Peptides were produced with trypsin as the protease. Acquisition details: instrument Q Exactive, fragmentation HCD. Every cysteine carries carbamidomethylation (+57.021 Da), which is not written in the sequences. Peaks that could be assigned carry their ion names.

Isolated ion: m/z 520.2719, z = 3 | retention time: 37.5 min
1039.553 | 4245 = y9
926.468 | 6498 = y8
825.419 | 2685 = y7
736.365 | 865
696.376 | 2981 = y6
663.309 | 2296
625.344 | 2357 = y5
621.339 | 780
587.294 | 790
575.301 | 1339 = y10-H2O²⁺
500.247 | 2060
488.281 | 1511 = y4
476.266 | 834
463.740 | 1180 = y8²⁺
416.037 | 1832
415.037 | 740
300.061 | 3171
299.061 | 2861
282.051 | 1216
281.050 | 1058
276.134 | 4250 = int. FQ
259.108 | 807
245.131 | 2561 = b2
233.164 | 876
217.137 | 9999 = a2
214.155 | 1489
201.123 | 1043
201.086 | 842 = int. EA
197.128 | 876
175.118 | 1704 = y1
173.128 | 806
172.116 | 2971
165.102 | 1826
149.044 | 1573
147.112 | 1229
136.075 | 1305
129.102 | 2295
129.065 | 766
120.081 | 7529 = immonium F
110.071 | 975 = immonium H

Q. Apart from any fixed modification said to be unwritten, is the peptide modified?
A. No modifications to list.

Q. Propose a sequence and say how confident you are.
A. MLFQITEAHEALR
Confidence in the match: confident

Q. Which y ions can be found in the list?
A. y1, y4, y5, y6, y7, y8 and y9.

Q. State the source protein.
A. Rubredoxin (HMP0721_1891, E6MIQ6, Pseudoramibacter alactolyticus), residues 1 to 13.

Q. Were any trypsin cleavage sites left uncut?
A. Missed sites: 0.